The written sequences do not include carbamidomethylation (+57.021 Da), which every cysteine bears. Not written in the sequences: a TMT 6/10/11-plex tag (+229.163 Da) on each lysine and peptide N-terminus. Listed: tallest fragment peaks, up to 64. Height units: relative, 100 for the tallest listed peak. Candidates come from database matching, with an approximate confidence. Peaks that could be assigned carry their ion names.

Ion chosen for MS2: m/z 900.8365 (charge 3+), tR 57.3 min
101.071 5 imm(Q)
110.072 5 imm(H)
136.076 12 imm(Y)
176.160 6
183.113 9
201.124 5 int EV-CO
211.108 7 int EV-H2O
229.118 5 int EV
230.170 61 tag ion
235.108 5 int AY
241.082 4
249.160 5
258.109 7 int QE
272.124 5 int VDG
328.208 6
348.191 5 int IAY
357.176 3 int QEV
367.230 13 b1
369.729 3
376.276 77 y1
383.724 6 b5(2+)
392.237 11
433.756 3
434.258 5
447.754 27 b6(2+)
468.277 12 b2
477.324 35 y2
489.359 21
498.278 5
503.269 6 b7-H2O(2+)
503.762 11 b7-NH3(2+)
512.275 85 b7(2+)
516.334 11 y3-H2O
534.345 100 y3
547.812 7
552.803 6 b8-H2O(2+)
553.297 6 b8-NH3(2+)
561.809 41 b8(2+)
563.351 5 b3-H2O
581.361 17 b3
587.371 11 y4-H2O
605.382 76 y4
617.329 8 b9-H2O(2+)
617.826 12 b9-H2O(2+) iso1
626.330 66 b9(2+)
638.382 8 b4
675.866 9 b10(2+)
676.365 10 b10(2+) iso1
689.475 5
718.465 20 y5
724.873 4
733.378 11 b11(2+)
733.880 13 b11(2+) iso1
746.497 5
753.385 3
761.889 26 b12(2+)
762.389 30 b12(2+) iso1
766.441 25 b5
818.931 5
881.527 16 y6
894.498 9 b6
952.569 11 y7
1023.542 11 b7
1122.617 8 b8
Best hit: HTLGQQEVEVDGLIAYIAGTK (prob. 0.99)
Monoisotopic mass: 2699.4900 Da
Matched intensity: 90%
Backbone bonds with an ion: 19 of 20
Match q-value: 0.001
Taxon: Mus musculus
Residues the ladder does not order: none

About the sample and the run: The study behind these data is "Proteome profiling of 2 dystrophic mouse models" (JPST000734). Sample organism: Mus musculus. Protein digestion was performed with trypsin. These are HCD spectra acquired on Q Exactive.